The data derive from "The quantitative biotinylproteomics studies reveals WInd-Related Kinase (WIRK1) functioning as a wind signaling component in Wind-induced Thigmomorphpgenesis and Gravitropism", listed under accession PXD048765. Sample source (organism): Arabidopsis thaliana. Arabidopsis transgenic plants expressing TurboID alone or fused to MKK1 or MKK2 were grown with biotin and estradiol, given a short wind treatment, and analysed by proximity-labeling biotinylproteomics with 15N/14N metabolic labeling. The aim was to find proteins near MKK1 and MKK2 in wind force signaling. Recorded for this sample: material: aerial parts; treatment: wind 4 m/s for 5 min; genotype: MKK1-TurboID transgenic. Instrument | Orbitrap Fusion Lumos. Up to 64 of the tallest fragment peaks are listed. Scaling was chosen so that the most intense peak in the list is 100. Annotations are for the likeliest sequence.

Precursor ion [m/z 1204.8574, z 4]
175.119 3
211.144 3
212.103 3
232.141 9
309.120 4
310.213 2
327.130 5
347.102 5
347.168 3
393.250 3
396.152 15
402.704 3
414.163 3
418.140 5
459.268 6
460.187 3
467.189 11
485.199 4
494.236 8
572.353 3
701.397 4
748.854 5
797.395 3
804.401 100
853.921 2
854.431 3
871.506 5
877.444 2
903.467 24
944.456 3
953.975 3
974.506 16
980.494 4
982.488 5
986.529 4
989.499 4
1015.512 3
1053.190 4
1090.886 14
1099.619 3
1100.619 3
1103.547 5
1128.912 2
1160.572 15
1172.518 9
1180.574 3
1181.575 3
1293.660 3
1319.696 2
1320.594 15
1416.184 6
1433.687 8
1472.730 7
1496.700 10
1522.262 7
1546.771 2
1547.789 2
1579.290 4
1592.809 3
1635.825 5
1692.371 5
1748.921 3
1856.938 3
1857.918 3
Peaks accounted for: [(175.119, "y1"), (211.144, "int. LP"), (212.103, "int. PN"), (232.141, "y2"), (310.213, "int. PLV"), (327.130, "int. DPN"), (347.102, "int. C[+57.0215]GE"), (347.168, "y3"), (402.704, "y7²⁺"), (418.140, "int. C[+57.0215]GEA"), (460.187, "int. LC[+57.0215]GE"), (494.236, "y4"), (748.854, "b14²⁺"), (804.401, "y7"), (853.921, "b16²⁺"), (854.431, "b16²⁺ M+1"), (903.467, "y8"), (944.456, "b27³⁺"), (953.975, "b18²⁺"), (974.506, "y9"), (980.494, "b19-H2O²⁺"), (989.499, "b19²⁺"), (1053.190, "b30³⁺"), (1090.886, "b31³⁺"), (1103.547, "y10"), (1160.572, "y11"), (1172.518, "b11"), (1320.594, "y12"), (1416.184, "b27²⁺"), (1433.687, "y13"), (1472.730, "b28²⁺"), (1496.700, "b14"), (1522.262, "b29²⁺"), (1546.771, "y14"), (1547.789, "y14 M+1"), (1579.290, "b30²⁺"), (1635.825, "b31²⁺"), (1692.371, "b32²⁺"), (1748.921, "b33²⁺")]
Proposed peptide: GLDSVQADRDDPNLPLVTAPFGHASQEIVNLLLC[+57.0215]GEAVPNVFDGR 99%
Chemical formula: C210H331N59O69S | Mass error: +1.6 ppm | Intensity explained: 77% | Cleavages seen: 21 of 44 | Precursor neutral mass: 4815.400 Da | Stretches of unproven order: G1-D11, P12-L14, P15-L16, V17-T18, P20-E27, P39-V41